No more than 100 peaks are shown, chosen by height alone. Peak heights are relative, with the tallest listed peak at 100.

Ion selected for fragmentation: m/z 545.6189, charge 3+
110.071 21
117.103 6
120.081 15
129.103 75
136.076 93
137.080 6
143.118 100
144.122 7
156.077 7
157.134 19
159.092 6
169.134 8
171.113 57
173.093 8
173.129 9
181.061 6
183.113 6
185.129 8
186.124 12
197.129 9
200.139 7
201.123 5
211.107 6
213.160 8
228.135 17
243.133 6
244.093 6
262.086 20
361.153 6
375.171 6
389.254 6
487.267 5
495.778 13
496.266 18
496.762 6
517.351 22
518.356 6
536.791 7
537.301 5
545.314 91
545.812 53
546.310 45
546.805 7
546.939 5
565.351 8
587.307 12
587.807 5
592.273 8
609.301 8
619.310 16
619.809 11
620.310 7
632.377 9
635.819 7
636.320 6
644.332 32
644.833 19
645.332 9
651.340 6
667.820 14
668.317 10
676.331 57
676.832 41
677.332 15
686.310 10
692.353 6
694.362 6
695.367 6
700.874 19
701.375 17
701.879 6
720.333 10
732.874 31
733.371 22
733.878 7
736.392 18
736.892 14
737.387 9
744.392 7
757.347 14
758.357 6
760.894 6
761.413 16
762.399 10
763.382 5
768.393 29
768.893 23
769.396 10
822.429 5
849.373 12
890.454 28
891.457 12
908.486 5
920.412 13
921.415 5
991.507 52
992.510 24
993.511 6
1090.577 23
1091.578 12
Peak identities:
ion	m/z
a2	143.118
a2 isotope	144.122
AI-CO internal	157.134
b2	171.113
VT-CO internal	173.129
VT-H2O internal	183.113
AI internal	185.129
y3-H2O 2+	186.124
IN-CO internal	200.139
VT internal	201.123
IN internal	228.135
NM(ox) internal	262.086
NM(ox)V internal	361.153
INM(ox) internal	375.171
y3	389.254
y4	517.351
y4 isotope	518.356
y9-H2O 2+	536.791
y10-CH4SO 2+	587.307
y10-CH4SO 2+ isotope	587.807
y10 2+	619.310
y10 2+ isotope	619.809
y10 2+ 2nd isotope	620.310
y5	632.377
y11-CH4SO 2+	644.332
y11-CH4SO 2+ isotope	644.833
y11-CH4SO 2+ 2nd isotope	645.332
y11-NH3 2+	667.820
y11-NH3 2+ isotope	668.317
y11 2+	676.331
y11 2+ isotope	676.832
y11 2+ 2nd isotope	677.332
y12-CH4SO 2+	700.874
y12-CH4SO 2+ isotope	701.375
y12-CH4SO 2+ 2nd isotope	701.879
y12 2+	732.874
y12 2+ isotope	733.371
y12 2+ 2nd isotope	733.878
y13-CH4SO 2+	736.392
y13-CH4SO 2+ isotope	736.892
y13-CH4SO 2+ 2nd isotope	737.387
y6-NH3	744.392
y6	761.413
y13 2+	768.393
y13 2+ isotope	768.893
y13 2+ 2nd isotope	769.396
y7	890.454
y7 isotope	891.457
y8	991.507
y8 isotope	992.510
y8 2nd isotope	993.511
y9	1090.577
y9 isotope	1091.578
Candidate: VAINM(ox)VTEEDKRTL (0.99)
Modified residues: oxidation on M5; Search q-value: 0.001; Source protein: Eukaryotic initiation factor 4A-I (EIF4A1, P60842); Location: 371-384; Organism: Homo sapiens; Neutral mass: 1633.835 Da; Residues whose order the peaks leave open: R12-L14

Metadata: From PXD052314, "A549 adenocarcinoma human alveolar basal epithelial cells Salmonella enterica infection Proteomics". The study covers Escherichia coli and Homo sapiens. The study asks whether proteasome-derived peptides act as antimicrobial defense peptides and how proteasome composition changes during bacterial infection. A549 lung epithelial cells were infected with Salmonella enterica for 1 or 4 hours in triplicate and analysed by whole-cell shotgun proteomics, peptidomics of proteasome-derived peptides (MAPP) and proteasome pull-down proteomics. The sample: strain: A549; material: cells. These are peptides measured without any protease digest. Fragmentation: HCD; instrument: Orbitrap Exploris 480.